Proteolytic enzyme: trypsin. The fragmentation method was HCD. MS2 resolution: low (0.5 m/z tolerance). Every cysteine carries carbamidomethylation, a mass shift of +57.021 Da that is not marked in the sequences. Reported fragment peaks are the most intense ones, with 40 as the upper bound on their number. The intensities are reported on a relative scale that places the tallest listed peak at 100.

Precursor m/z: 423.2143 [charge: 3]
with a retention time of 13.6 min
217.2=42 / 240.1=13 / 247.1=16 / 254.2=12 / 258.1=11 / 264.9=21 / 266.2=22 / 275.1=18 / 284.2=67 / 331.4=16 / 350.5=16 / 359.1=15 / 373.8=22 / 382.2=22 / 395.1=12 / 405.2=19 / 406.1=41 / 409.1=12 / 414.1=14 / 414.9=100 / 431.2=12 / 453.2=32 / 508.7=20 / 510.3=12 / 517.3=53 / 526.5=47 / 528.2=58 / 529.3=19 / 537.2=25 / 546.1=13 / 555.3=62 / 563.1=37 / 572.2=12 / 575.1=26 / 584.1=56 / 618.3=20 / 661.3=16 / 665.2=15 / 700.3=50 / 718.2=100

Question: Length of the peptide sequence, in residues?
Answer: Residues: 11.

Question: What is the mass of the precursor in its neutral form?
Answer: The calculation (m/z − 1.00728) × 3 returns 1266.621 Da.

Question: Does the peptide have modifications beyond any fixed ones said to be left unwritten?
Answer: The answer is no.

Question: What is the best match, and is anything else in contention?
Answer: TDEQEHPGVKK, high

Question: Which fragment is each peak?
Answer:
mz,ion
217.2,b2
258.1,y2-NH3
264.9,y5²⁺
275.1,y2
414.1,y4-NH3
431.2,y4
526.5,y9²⁺
528.2,y5
529.3,y5 M+1
584.1,y10²⁺
665.2,y6

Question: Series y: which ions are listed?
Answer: y2, y4, y5, y6, y9 and y10.

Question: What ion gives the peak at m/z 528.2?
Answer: m/z: 528.2 | Ion: y5 | Description: the last 5 residues (PGVKK), charge 1+

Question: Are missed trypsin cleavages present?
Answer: Yes, 1: after K10.

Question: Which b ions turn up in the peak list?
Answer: b2.